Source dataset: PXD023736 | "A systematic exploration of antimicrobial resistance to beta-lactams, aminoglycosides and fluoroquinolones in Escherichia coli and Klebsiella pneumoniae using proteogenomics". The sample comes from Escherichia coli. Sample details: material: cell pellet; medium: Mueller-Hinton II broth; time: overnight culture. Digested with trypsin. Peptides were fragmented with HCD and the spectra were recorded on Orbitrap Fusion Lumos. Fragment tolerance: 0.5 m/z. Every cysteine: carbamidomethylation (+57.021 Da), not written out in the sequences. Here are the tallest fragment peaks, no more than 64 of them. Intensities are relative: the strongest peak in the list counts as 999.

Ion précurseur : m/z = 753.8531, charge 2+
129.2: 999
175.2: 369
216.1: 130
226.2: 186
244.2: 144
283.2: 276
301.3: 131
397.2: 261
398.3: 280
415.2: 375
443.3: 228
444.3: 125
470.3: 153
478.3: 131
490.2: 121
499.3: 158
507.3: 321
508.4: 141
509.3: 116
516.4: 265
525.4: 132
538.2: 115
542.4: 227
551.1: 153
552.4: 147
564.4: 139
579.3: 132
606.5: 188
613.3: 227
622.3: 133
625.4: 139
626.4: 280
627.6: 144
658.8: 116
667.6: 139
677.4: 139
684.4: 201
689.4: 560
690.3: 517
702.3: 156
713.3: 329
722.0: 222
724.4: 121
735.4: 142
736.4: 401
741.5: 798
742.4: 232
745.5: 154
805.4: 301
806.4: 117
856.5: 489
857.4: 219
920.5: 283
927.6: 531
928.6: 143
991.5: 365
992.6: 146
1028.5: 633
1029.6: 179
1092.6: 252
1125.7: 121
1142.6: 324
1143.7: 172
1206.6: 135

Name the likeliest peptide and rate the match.
GDKNTADGAAVNAM(+15.99)R 99%

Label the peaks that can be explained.
741.5 b8-H2O | 415.2 b4 | 175.2 y1 | 991.5 y10 | 507.3 y4 | 805.4 y8 | 920.5 y9 | 398.3 b4-NH3 | 283.2 b3-H2O | 516.4 b5 | 397.2 b4-H2O | 1092.6 y11 | 684.4 b7-H2O | 606.5 y5 | 499.3 b5-NH3 | 702.3 b7 | 992.6 y10 13C | 508.4 y4 13C | 677.4 y6 | 1206.6 y12 | 301.3 b3 | 490.2 y4-NH3 | 806.4 y8 13C